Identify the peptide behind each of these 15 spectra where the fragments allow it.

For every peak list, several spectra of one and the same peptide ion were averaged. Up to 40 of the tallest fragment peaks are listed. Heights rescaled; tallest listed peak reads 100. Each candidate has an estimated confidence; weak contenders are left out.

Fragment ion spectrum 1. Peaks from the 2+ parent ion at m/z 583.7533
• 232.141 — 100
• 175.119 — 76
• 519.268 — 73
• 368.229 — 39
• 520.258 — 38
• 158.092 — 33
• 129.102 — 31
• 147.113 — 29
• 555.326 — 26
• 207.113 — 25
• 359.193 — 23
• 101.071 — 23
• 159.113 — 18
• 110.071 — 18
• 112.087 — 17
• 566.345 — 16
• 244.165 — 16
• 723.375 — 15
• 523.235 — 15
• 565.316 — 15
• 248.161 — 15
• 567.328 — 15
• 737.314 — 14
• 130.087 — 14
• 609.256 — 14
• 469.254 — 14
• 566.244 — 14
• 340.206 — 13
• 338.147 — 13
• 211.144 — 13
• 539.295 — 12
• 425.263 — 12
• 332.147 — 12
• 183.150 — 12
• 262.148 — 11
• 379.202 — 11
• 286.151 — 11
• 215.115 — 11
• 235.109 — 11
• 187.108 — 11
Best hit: VSN(deam)QQDDMTK
Reliability: 0.90
Runners-up: none close
Modified residues: deamidation on N3
Chemical formula: C45H75N13O21S
Cleavages seen: 6 of 9
Taxon: Escherichia coli
Order taken from the database: V1-S2, N3-Q4
Peak annotations:
ion	m/z
imm. Q	101.071
y_1-H2O	129.102
y_1-NH3	130.087
y_1	147.113
a_2	159.113
b_2	187.108
y_2	248.161
y_3	379.202
y_5	609.256
y_6	737.314

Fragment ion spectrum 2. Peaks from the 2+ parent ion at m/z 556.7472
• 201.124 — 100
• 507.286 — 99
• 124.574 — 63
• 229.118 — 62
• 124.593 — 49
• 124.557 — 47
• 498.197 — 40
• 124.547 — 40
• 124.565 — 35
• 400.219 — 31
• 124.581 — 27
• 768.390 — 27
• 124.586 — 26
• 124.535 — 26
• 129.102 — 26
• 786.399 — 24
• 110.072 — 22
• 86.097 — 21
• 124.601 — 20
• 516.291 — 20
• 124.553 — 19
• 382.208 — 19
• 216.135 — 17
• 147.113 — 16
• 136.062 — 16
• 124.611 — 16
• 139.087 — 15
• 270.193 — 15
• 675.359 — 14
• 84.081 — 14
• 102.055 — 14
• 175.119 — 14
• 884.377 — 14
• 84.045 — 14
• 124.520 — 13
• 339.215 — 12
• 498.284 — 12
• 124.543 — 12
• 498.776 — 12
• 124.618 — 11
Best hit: VEGDTLPSS(ph)K
Reliability: 0.70
Runners-up: VEGDTLPS(ph)SK (0.20)
Positional isomers that this scan does not fully resolve.
Taxon: Escherichia coli
Peak annotations for the leading candidate:
ion	m/z
imm. E-H2O	84.045
imm. K-NH3	84.081
imm. L/I	86.097
imm. E	102.055
y_1-H2O	129.102
y_1	147.113
a_2	201.124
y_2-H3PO4	216.135
b_2	229.118
y_4-H3PO4	400.219
y_4	498.197
y_8-H3PO4	786.399
y_8	884.377

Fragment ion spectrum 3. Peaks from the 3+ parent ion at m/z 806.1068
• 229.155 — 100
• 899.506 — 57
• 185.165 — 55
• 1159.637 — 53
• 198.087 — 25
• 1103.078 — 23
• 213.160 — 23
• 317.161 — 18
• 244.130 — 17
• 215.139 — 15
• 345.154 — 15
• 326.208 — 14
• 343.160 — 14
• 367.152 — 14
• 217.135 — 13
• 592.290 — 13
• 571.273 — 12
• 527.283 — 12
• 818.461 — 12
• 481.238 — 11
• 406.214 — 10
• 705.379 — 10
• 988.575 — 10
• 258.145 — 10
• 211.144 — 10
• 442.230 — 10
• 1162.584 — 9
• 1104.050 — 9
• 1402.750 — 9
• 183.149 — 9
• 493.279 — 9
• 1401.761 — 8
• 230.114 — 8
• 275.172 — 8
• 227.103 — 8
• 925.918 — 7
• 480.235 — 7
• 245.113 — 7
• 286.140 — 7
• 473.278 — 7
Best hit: VIYQDPRTSTPGLGLLLWMQK
Reliability: 0.90
Runners-up: none close
Modified residues: none
Chemical formula: C111H178N28O30S
Cleavages seen: 8 of 20
Taxon: Escherichia coli
Order taken from the database: V1-I2, Y3-D5, P6-L13, G14-L15, Q20-K21
Peak annotations:
ion	m/z
a_2	185.165
b_2	213.160
y_2-NH3	258.145
y_2	275.172
internal STP	286.140
internal STPG	343.160
y_3	406.214
y_4	592.290
y_5	705.379
y_6	818.461
y_16²⁺	899.506
y_8	988.575

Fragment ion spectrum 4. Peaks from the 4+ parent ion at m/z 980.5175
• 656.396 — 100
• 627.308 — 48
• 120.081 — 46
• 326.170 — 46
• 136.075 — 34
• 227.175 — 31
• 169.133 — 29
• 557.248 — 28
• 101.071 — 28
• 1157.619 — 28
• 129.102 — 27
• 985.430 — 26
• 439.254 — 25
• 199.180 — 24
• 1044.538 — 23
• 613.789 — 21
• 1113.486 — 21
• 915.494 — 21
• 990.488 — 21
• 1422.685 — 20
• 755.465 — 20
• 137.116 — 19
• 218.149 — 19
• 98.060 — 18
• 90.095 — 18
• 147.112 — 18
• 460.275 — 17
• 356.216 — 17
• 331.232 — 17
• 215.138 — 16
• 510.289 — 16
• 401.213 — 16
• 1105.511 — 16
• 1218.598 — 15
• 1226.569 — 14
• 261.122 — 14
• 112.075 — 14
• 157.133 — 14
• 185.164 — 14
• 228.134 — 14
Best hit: VQGRGDEAGDQLLSDALALEAAGAQLLVLEC(cam)VPVELAK
Reliability: 0.90
Runners-up: none close
Modified residues: carbamidomethylation on C31
Chemical formula: C169H284N46O58S
Cleavages seen: 13 of 37
Taxon: Escherichia coli
Order taken from the database: V1-Q2, G3-D10, L13-V28, P33-V34
Peak annotations:
ion	m/z
imm. Q	101.071
y_1-H2O	129.102
y_1	147.112
y_2	218.149
b_2	228.134
internal PVE	326.170
y_3	331.232
internal PVEL	439.254
y_4	460.275
internal PVELA	510.289
b_11²⁺	557.248
b_12²⁺	613.789
y_6	656.396
y_7	755.465
y_8	915.494
b_10	985.430
y_9	1044.538
b_11	1113.486
y_10	1157.619
b_12	1226.569

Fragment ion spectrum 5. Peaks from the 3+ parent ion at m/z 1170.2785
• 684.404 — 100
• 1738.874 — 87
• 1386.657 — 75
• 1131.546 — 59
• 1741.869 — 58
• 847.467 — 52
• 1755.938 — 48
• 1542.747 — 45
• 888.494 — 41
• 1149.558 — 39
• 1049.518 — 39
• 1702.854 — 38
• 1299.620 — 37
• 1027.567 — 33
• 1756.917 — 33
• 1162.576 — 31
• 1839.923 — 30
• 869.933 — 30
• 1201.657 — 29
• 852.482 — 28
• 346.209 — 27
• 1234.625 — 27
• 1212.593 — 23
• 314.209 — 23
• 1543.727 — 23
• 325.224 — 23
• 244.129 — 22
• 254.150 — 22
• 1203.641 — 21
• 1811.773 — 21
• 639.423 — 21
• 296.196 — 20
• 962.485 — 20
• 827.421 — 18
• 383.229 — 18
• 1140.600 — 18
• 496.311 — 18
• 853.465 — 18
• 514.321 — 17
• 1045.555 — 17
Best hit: VITLSPANTELAFAAGITPVGVSSYSDYPLQAQK
Reliability: 0.90
Runners-up: none close
Modified residues: none
Chemical formula: C159H250N38O51
Cleavages seen: 13 of 33
Order taken from the database: V1-T3, L4-S5, P6-I17, P19-V20, G21-V22, P29-Q31, A32-K34
Peak annotations:
ion	m/z
internal GVS	244.129
internal PVG	254.150
b_3-H2O	296.196
b_3	314.209
y_3	346.209
b_5-H2O	496.311
b_5	514.321
y_6	684.404
y_7	847.467
y_16²⁺	869.933
y_8	962.485
y_9	1049.518
y_10	1212.593
y_11	1299.620
y_12	1386.657
y_14	1542.747
y_14 isotope	1543.727
y_16	1738.874
y_17	1839.923

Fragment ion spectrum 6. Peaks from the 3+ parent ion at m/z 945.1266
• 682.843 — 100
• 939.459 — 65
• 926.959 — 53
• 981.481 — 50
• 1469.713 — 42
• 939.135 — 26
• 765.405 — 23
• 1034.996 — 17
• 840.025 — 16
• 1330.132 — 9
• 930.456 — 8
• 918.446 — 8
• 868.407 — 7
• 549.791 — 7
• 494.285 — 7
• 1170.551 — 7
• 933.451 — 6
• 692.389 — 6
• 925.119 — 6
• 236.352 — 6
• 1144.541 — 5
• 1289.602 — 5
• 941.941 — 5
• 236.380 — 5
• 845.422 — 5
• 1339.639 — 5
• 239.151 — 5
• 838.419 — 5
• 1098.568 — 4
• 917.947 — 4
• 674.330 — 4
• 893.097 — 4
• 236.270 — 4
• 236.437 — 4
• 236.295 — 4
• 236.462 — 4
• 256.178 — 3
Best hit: VRTHGVDTDYPLDHEFITGGEYRR
Reliability: 0.90
Runners-up: none close
Modified residues: none
Chemical formula: C124H185N37O40
Cleavages seen: 11 of 23
Taxon: Escherichia coli
Order taken from the database: V1-R2, T3-H4, G5-D7, T8-D9, P11-D13, H14-E15, T18-E21, Y22-R23
Peak annotations:
ion	m/z
b_2-NH3	239.151
b_2	256.178
b_4	494.285
y_9²⁺	549.791
y_11-NH3²⁺	674.330
y_11²⁺	682.843
b_7	765.405
y_7	838.419
y_14²⁺	845.422
b_15²⁺	868.407
y_15-H2O²⁺	917.947
y_15-NH3²⁺	918.446
y_15²⁺	926.959
prec-H2O³⁺	939.135
prec-NH3³⁺	939.459
b_16²⁺	941.941
b_9	981.481
y_17²⁺	1034.996
y_9	1098.568
b_10	1144.541
b_21²⁺	1170.551
y_22²⁺	1289.602
b_23²⁺	1330.132
b_13	1469.713

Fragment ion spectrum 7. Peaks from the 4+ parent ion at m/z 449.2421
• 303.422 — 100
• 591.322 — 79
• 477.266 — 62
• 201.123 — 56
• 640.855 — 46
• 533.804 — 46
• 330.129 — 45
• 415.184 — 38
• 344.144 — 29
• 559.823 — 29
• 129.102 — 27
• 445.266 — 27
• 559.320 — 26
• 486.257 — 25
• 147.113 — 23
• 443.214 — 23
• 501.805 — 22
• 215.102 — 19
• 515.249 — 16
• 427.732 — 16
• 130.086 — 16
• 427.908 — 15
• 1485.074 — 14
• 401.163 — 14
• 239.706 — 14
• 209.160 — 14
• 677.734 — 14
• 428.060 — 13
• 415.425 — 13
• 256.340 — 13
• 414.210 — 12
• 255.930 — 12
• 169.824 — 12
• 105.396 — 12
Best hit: VDDLAVDLVERFM(ox)KK
Reliability: 0.99
Runners-up: none close
Modified residues: oxidation on M13
Chemical formula: C79H132N20O25S
Cleavages seen: 9 of 14
Taxon: Escherichia coli
Order taken from the database: V1-D2, E10-K14
Peak annotations:
ion	m/z
y_1-H2O	129.102
y_1-NH3	130.086
y_1	147.113
b_2	215.102
b_3	330.129
internal DDL	344.144
internal DDLA	415.184
y_6²⁺	427.732
b_4	443.214
y_7-CH4SO²⁺	445.266
y_7²⁺	477.266
y_8-CH4SO²⁺	501.805
y_8²⁺	533.804
y_9-CH4SO²⁺	559.320
y_9-CH4SO²⁺ isotope	559.823
y_9²⁺	591.322
y_10²⁺	640.855

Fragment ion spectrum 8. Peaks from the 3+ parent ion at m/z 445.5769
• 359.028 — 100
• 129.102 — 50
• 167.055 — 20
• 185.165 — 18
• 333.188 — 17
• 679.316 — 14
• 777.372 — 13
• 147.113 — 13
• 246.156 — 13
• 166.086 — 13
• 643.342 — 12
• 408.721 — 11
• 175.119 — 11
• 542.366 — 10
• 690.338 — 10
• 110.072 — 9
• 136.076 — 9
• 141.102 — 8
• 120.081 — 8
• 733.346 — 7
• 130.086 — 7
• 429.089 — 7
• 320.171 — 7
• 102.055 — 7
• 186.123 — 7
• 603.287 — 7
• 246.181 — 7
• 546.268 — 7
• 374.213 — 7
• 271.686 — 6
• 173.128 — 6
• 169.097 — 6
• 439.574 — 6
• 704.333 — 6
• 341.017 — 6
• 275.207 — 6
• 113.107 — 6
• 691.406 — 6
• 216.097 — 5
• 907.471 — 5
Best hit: VLTNSETN(deam)SIKK
Reliability: 0.90
Runners-up: none close
Modified residues: deamidation on N8
Chemical formula: C56H99N15O22
Cleavages seen: 4 of 11
Taxon: Escherichia coli
Order taken from the database: V1-N4, S5-E6, T7-I10
Peak annotations:
ion	m/z
imm. E	102.055
y_1-H2O	129.102
y_1-NH3	130.086
y_1	147.113
a_2	185.165
y_2	275.207
prec-H2O³⁺	439.574
y_6	691.406
y_8	907.471

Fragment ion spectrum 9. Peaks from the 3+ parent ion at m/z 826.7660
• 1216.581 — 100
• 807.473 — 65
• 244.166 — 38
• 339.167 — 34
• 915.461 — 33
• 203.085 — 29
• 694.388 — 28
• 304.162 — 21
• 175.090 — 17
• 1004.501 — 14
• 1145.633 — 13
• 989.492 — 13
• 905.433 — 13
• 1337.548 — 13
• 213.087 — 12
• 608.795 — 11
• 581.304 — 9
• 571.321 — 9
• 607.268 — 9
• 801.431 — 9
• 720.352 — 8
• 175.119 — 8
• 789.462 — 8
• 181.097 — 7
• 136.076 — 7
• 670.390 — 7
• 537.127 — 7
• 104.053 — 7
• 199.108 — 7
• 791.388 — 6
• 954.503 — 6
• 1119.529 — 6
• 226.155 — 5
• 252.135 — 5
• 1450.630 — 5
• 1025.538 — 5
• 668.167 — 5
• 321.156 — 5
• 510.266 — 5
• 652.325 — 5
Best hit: VTAHTAIIPTASVPDVNALSTDER
Reliability: 0.99
Runners-up: none close
Modified residues: none
Chemical formula: C106H176N30O38
Cleavages seen: 13 of 23
Order taken from the database: V1-T5, P9-V13, S20-D22
Peak annotations:
ion	m/z
y_1	175.119
internal PT-H2O	181.097
internal PT	199.108
internal PD	213.087
a_3	244.166
y_2	304.162
b_5	510.266
b_6	581.304
y_5	607.268
y_11²⁺	608.795
b_7	694.388
y_6	720.352
b_8-H2O	789.462
y_7	791.388
b_8	807.473
y_8	905.433
y_9	1004.501
y_10	1119.529
b_12-H2O	1145.633
y_11	1216.581

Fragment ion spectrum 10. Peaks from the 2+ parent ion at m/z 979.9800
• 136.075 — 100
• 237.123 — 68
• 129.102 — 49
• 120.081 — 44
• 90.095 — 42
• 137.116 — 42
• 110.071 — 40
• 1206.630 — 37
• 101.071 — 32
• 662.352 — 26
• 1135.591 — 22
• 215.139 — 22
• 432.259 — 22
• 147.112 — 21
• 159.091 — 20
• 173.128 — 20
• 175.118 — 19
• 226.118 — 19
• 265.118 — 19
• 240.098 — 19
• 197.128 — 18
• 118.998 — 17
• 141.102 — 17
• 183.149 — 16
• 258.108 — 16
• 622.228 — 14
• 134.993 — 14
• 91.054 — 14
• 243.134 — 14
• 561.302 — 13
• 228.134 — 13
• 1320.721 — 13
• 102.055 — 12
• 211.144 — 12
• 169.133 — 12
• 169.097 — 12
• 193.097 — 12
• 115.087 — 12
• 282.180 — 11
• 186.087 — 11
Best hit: TYGCGSAIASSSLVTEWVK
Reliability: 0.90
Runners-up: none close
Modified residues: none
Chemical formula: C86H135N21O29S
Cleavages seen: 7 of 18
Taxon: Escherichia coli
Order taken from the database: T1-Y2, G3-I8, S10-V14, W17-V18
Peak annotations:
ion	m/z
imm. E	102.055
y_1-H2O	129.102
imm. Y	136.075
y_1	147.112
imm. W	159.091
a_2	237.123
b_2	265.118
y_3	432.259
y_4	561.302
b_7-H2O	622.228
y_5	662.352
y_10	1135.591
y_11	1206.630

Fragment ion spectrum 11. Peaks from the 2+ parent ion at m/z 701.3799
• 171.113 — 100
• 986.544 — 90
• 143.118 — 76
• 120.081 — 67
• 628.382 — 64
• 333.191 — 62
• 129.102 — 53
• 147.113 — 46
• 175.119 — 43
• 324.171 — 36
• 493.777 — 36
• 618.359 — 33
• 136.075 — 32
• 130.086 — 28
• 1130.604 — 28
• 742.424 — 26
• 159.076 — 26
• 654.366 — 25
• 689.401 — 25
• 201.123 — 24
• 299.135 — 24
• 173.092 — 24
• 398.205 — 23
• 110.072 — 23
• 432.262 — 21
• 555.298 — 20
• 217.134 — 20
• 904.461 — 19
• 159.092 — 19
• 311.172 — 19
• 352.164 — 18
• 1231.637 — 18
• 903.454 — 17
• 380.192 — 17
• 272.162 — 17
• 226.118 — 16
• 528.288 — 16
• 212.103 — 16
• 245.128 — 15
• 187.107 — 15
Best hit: VATGSPFNPVVWK
Reliability: 0.99
Runners-up: none close
Modified residues: none
Chemical formula: C67H100N16O17
Cleavages seen: 8 of 12
Taxon: Escherichia coli
Order taken from the database: V1-A2, G4-S5, P6-F7, P9-V10
Peak annotations:
ion	m/z
imm. F	120.081
y_1-H2O	129.102
y_1-NH3	130.086
a_2	143.118
y_1	147.113
internal TG	159.076
imm. W	159.092
b_2	171.113
internal AT	173.092
internal NP	212.103
internal PF-CO	217.134
internal PF	245.128
b_3	272.162
b_4-H2O	311.172
y_2	333.191
b_5-H2O	398.205
y_3	432.262
y_8²⁺	493.777
y_9-H2O²⁺	528.288
internal PFNPV	555.298
y_5	628.382
internal PFNPVV	654.366
y_6	742.424
y_8	986.544
y_10	1130.604
y_11	1231.637

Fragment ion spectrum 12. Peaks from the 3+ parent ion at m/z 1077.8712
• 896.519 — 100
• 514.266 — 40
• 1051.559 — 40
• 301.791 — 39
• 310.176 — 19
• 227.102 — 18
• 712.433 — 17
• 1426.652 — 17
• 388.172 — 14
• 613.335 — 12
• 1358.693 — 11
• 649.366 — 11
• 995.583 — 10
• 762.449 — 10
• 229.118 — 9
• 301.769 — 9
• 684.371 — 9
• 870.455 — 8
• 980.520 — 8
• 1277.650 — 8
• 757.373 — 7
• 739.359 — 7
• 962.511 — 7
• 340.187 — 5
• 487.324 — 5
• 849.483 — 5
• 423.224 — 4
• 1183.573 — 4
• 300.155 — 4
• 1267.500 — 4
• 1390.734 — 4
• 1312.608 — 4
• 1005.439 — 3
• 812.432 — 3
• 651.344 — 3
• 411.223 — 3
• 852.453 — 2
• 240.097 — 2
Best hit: VLVEHALSMAPELTTNVNEQNEQAVGFYK
Reliability: 0.99
Runners-up: none close
Modified residues: none
Chemical formula: C142H223N37O47S
Cleavages seen: 15 of 28
Taxon: Escherichia coli
Order taken from the database: V1-A6, P11-E12, T14-V17, Q20-E22, G26-F27, Y28-K29
Peak annotations:
ion	m/z
internal PE	227.102
internal VE	229.118
y_2	310.176
internal PEL	340.187
internal APEL	411.223
y_4	514.266
y_5	613.335
b_6	649.366
y_6	684.371
b_7	762.449
y_7	812.432
b_8	849.483
b_9-H2O	962.511
b_9	980.520
b_10	1051.559
y_10	1183.573
b_12	1277.650
y_11	1312.608
b_13	1390.734
y_12	1426.652

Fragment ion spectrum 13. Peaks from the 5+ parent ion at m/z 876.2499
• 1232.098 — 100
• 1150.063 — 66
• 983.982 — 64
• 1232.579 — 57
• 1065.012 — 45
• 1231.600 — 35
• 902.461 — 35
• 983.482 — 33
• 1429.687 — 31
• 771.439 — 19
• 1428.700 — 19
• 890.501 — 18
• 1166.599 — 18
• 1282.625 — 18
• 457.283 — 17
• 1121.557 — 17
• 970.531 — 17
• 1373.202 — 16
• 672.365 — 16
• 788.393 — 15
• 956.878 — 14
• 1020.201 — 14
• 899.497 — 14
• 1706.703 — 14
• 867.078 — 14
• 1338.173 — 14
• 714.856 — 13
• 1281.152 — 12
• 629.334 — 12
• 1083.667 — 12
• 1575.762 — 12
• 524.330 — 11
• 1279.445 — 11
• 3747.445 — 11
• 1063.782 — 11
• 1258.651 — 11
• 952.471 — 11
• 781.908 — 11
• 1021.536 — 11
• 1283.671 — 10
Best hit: VIPFIVSQ(deam)VAGAFC(cam)AAALVYGLYYNLFFDFEQTHHIVR
Reliability: 0.70
Runners-up: VIPFIVSQVAGAFC(cam)AAALVYGLYYN(deam)LFFDFEQTHHIVR (0.20)
Positional isomers that this scan does not fully resolve.
Taxon: Escherichia coli
Peak annotations for the leading candidate:
ion	m/z
b_4	457.283
y_4	524.330
y_11²⁺	714.856
y_12²⁺	788.393
y_7	890.501
y_15²⁺	983.482
y_15²⁺ isotope	983.982
y_16²⁺	1065.012
y_17²⁺	1121.557
y_18²⁺	1150.063
y_9	1166.599
y_19²⁺	1231.600
y_19²⁺ isotope	1232.098
y_19²⁺ 2nd isotope	1232.579
y_20²⁺	1281.152
y_22²⁺	1373.202
y_11	1428.700
y_11 isotope	1429.687
y_12	1575.762

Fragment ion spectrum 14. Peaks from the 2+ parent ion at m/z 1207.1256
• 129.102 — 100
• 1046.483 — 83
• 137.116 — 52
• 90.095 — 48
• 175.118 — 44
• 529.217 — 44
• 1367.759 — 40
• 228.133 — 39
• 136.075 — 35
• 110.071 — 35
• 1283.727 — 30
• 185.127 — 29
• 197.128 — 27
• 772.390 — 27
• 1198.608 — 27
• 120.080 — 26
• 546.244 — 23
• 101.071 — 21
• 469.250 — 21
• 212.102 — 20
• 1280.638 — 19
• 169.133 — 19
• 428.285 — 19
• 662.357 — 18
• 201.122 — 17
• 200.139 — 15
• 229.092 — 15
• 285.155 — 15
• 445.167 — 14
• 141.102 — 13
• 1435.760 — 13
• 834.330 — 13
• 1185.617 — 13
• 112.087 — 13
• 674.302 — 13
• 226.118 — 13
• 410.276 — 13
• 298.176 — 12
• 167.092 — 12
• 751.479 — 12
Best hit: VTKVNVGGDRLLDIVC(cam)GAPNC(cam)R
Reliability: 0.90
Runners-up: none close
Modified residues: carbamidomethylation on C16 and carbamidomethylation on C21
Chemical formula: C100H173N33O32S2
Cleavages seen: 8 of 21
Taxon: Escherichia coli
Order taken from the database: V1-T2, K3-V4, N5-D9, R10-D13, I14-V15, G17-A18, P19-C21
Peak annotations:
ion	m/z
imm. R-NH3	112.087
y_1	175.118
b_2	201.122
internal GAP	226.118
b_4-H2O	410.276
b_4	428.285
y_4-NH3	529.217
y_4	546.244
y_6	674.302
y_13²⁺	772.390
y_7	834.330
y_9	1046.483
prec-NH3²⁺	1198.608
b_13	1367.759

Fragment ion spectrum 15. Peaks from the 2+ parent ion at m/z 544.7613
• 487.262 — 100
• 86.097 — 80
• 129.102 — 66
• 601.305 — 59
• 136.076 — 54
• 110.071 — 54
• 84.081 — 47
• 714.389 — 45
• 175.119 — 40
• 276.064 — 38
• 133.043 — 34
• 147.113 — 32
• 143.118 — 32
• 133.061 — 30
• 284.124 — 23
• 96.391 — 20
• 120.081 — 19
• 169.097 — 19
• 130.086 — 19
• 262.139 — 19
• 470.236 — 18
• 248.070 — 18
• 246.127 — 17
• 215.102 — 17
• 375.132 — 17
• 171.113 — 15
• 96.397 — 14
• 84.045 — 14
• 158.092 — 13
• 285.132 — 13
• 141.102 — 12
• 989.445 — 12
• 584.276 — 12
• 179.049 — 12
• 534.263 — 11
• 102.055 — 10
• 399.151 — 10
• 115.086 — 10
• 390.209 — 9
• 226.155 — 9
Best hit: VN(deam)C(cam)INPGGTR
Reliability: 0.99
Runners-up: none close
Modified residues: deamidation on N2 and carbamidomethylation on C3
Chemical formula: C43H73N15O16S
Cleavages seen: 7 of 9
Taxon: Escherichia coli
Order taken from the database: G7-T9
Peak annotations:
ion	m/z
imm. L/I	86.097
imm. C(cam)	133.043
y_1-NH3	158.092
y_1	175.119
b_2	215.102
b_3	375.132
y_4	390.209
y_5-NH3	470.236
y_5	487.262
y_6-NH3	584.276
y_6	601.305
y_7	714.389
y_9	989.445

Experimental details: The analysed material came from Escherichia coli. MS2 fragmentation method: HCD.